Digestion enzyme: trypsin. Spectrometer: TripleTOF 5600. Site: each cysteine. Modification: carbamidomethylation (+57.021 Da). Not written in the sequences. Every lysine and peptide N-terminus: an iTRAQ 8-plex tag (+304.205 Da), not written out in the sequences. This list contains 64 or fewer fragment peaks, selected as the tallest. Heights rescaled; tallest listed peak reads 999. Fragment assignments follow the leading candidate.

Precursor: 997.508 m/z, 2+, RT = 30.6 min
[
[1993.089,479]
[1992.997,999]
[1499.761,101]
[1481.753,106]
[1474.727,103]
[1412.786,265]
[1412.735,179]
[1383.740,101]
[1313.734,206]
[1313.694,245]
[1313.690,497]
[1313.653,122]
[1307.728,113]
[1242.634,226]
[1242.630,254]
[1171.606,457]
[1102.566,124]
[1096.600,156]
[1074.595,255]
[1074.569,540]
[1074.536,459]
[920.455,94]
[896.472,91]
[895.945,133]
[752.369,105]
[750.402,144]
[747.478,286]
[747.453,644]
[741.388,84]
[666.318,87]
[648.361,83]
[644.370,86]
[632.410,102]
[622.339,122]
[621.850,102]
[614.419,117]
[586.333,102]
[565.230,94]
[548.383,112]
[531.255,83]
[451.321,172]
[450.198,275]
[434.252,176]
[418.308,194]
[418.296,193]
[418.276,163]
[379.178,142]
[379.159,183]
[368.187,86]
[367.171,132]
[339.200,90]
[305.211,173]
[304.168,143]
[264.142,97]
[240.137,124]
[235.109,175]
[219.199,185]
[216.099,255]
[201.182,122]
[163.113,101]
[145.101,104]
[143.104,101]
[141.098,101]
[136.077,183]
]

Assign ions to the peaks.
{"752.369": "y7", "920.455": "y9 +PA", "418.296": "b1 +I", "747.453": "b4 +TID", "1074.569": "b7 +PDD", "1171.606": "b8 +P", "1242.634": "b9 +A", "1313.690": "b10 +A", "1412.735": "b11 +V", "1499.761": "b12 +S", "565.230": "y5-NH3", "614.419": "b3-H2O", "1481.753": "b12-H2O", "339.200": "int. PAAV", "379.159": "int. SQY", "450.198": "int. SQYA", "136.077": "Imm-Y", "305.211": "tag ion"}

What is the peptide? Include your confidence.
ITIDPDDPAAVSQYAN, probability 0.99

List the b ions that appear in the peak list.
b1, b4, b7, b8, b9, b10, b11 and b12.